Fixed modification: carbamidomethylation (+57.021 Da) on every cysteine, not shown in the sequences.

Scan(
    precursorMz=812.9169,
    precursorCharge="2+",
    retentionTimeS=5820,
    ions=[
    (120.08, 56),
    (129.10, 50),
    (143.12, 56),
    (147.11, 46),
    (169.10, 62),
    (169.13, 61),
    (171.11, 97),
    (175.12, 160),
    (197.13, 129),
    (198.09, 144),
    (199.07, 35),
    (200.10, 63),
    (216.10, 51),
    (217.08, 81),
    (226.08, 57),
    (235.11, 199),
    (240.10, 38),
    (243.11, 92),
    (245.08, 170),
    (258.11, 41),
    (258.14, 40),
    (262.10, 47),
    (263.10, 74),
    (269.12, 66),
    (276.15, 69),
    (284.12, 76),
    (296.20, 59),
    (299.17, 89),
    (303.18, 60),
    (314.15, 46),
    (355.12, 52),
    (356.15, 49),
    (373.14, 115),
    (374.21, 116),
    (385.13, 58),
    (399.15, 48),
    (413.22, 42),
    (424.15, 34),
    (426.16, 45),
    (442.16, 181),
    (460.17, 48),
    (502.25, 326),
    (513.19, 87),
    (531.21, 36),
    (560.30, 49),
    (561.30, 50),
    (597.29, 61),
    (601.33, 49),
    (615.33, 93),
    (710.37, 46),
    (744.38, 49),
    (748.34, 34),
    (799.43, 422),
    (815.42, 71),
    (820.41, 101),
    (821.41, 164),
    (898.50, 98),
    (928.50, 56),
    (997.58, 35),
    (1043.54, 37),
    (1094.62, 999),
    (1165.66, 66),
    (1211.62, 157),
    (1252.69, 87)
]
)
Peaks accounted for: 169.10 int AP, 169.13 int PV-CO, 175.12 y1, 197.13 int PV, 198.09 int QS-H2O, 216.10 int QS, 217.08 a2, 245.08 b2, 296.20 int PVV, 355.12 b3-H2O, 373.14 b3, 442.16 b4-H2O, 460.17 b4, 513.19 b5-H2O, 531.21 b5, 601.33 y5, 799.43 y7, 898.50 y8, 997.58 y9, 1094.62 y10, 1165.66 y11, 1252.69 y12
Call: DEQSAPVVPTPELSR 99%
Modifications: none
Molecular formula: C69H113N19O26
Backbone bonds with an ion: 9 of 14
Protein's organism: Caenorhabditis elegans
Precursor neutral mass: 1623.819 Da
Order not shown by the fragments: D1-E2, P9-T10, P11-S14
Likely interfering peptide: VAQNPADLAELPEEK [z=2] - 147.11 y1, 171.11 b2, 276.15 y2, 299.17 b3, 413.22 b4, 502.25 y4, 615.33 y5, 744.38 y6, 815.42 y7, 928.50 y8, 1211.62 y11

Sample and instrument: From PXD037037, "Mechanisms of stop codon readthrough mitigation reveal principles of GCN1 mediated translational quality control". Organisms in this study: Caenorhabditis elegans and Homo sapiens. Proteins were proteolysed with trypsin. Instrument = Q Exactive HF; fragmentation = HCD.